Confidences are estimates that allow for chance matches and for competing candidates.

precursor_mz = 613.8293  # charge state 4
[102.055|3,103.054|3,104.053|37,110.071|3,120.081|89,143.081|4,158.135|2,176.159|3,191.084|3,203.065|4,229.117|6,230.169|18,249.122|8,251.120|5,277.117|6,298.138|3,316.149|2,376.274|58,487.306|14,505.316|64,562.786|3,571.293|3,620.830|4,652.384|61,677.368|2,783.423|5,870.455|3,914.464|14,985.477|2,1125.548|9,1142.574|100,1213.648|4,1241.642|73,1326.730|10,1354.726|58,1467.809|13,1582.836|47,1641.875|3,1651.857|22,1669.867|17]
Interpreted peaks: 376.274 -> y1, 505.316 -> y2, 652.384 -> y3, 783.423 -> y4, 870.455 -> y5, 985.477 -> y6, 914.464 -> b5, 1142.574 -> b7, 1241.642 -> b8, 1354.726 -> b9, 1467.809 -> b10, 1582.836 -> b11, 1669.867 -> b12, 487.306 -> y2-H2O, 1125.548 -> b7-NH3, 562.786 -> b7-H2O++, 1651.857 -> b12-H2O, 1213.648 -> a8, 1326.730 -> a9, 1641.875 -> a12, 203.065 -> DS internal, 229.117 -> DL internal, 249.122 -> FE-CO internal, 277.117 -> FE internal, 298.138 -> LDS-H2O internal, 316.149 -> LDS internal, 102.055 -> imm E, 104.053 -> imm M, 110.071 -> imm H, 120.081 -> imm F, 230.169 -> cleaved tag
Possible identities:
#1 [+229.1629]-FHREDLDVILDSMFEK[+229.1629] - confident, 99%
Calculated monoisotopic mass: 2451.2874 Da; Share of listed intensity explained: 96%; Cleavages seen: 10 of 15; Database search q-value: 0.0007; Protein: cAMP-dependent protein kinase regulatory subunit (NEMVEDRAFT_v1g234931, A7S513); Position in protein: 127-142; Taxon: Nematostella vectensis; Measured neutral mass: 2451.288 Da; Order not fixed by the main ion series: F1-D5, L6-D7

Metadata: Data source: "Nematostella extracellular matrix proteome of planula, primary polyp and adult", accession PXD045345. Taxon: Nematostella vectensis. Experimental condition: material: decellularized mesoglea (extracellular matrix). Digestion: trypsin. The spectra were recorded on Q Exactive.